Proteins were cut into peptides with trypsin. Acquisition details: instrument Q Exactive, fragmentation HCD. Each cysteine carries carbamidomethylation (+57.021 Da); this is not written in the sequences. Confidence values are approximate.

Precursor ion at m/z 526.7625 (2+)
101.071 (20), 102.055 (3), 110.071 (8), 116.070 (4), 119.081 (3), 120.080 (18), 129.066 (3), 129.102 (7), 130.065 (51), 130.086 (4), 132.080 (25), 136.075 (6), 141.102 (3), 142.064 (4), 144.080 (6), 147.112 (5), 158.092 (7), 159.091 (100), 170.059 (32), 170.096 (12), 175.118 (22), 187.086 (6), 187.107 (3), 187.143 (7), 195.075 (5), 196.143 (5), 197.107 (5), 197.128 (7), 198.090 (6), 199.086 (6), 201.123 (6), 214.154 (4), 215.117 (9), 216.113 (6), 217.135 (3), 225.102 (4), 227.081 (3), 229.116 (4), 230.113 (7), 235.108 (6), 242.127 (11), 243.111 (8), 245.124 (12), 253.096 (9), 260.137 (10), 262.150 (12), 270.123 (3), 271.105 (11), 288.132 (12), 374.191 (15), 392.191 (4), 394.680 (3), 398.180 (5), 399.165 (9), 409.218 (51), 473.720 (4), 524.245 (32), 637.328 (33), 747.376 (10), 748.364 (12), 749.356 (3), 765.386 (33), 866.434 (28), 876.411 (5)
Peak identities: 175.118: y1, 262.150: y2, 409.218: y3, 524.245: y4, 637.328: y5, 765.386: y6, 866.434: y7, 288.132: b2, 158.092: y1-17, 245.124: y2-17, 392.191: y3-17, 747.376: y6-18, 748.364: y6-17, 374.191: y6-18(2+), 270.123: b2-18, 398.180: b3-18, 399.165: b3-17, 260.137: a2, 201.123: internal-ID-28, 229.116: internal-ID, 230.113: internal-TQ, 235.108: internal-FS, 101.071: immonium Q, 120.080: immonium F, 159.091: immonium W
Best candidate: WTQIDFSR, probability 0.99
Modified residues: none
Elemental formula: C48H69N13O14
Matched intensity: 60%
Bond coverage: 7 of 7
Precursor neutral mass: 1051.510 Da
Residues the ladder does not order: none